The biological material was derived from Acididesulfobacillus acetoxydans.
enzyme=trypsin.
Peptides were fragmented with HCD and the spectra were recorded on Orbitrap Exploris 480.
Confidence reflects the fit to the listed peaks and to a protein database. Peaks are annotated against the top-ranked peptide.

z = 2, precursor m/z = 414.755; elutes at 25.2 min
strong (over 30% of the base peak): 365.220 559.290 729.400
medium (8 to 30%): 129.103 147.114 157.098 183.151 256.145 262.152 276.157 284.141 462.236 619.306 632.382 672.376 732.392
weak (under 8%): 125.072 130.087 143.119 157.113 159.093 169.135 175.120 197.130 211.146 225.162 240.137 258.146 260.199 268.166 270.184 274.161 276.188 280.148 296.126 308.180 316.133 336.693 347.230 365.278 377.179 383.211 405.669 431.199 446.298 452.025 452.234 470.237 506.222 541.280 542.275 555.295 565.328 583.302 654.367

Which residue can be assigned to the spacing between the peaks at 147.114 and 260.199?
Between the peaks lies a gap of 113.085, matching leucine or isoleucine (L/I), for which the residue mass is 113.084.

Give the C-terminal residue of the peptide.
Lysine (K).

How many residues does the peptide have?
7 residues in total.

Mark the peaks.
147.114 y1
260.199 y2
347.230 y3
446.298 y4
632.382 y5
365.220 y6^2+
197.130 b2
383.211 b3
129.103 y1-H2O
130.087 y1-NH3
308.180 y5-NH3^2+
169.135 a2
159.093 immonium W

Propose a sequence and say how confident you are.
1. VPWVSLK (prob. 99%)
Probable second peptide in the scan: VGLPWEK/2 at m/z 414.74, with b2 157.098, b3 270.184, y2 276.157, y3 462.236, y4 559.290, y5 672.376, y6 729.400